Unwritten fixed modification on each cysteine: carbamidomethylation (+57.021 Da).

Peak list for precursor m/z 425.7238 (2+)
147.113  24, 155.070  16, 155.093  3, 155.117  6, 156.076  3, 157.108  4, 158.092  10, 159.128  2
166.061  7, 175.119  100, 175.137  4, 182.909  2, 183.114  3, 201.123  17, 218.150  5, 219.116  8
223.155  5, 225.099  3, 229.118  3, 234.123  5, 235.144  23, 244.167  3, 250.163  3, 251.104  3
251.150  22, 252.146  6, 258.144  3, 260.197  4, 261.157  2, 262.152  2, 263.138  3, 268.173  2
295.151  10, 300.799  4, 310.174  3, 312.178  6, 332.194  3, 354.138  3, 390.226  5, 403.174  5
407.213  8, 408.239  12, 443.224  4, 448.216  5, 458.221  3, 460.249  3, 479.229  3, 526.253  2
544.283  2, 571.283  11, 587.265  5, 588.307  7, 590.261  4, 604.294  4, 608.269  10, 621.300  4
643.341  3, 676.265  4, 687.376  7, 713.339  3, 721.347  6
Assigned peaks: 147.113 is y1, 235.144 is a2, 201.123 is y2-NH3, 571.283 is y5-NH3, 588.307 is y5, 687.376 is y6, 218.150 is y2, 443.224 is y4-NH3, 263.138 is b2, 332.194 is y3, 460.249 is y4
ID: YVQQNAK
Match probability: 99%
Alternative assignments: none found
Mods: none
Formula: C37H59N11O12
Calculated mass: 849.4345 Da
Precursor error: -1.7 ppm
Source protein: Catechol O-methyltransferase (Comt, P22734)
Protein positions: 55-61
Species: Rattus norvegicus
Residues the ladder does not order: none

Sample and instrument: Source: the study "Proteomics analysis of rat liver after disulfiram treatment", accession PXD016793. The sample derives from Rattus norvegicus. The digestion used trypsin. The mass spectrometer used was Q Exactive, with HCD as the fragmentation method.